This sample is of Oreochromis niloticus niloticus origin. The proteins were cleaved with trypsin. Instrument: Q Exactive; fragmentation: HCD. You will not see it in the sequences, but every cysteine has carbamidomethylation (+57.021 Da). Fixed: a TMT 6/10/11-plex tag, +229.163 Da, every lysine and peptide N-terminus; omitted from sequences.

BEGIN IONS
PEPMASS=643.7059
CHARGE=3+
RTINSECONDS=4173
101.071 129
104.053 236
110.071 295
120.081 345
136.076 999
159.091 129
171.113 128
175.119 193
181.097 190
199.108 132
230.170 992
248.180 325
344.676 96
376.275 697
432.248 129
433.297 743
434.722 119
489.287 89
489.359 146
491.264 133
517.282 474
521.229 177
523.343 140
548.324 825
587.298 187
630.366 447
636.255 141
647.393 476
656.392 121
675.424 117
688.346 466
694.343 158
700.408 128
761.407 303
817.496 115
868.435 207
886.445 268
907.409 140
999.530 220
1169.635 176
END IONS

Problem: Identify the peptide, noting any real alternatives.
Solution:
  DNQTPTLLGIVN[Deamidated]GK (confidence 99%)

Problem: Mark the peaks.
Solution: 101.071: imm Q, 171.113: int. LG, 181.097: int. TP-H2O, 199.108: int. TP, 230.170: intact tag, 376.275: y1+, 433.297: y2+, 548.324: y3+, 587.298: b3+, 630.366: y4-NH3+, 647.393: y4+, 688.346: b4+, 817.496: y6+, 868.435: b6-H2O+, 886.445: b6+, 999.530: b7+, 1169.635: b9+

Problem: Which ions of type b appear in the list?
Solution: b3, b4, b6, b7 and b9.

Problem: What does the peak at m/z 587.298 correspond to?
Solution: The peak at m/z 587.298 comes from b3+, that is, the first 3 residues (DNQ), charge 1+.

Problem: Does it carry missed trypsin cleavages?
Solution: Count: 0.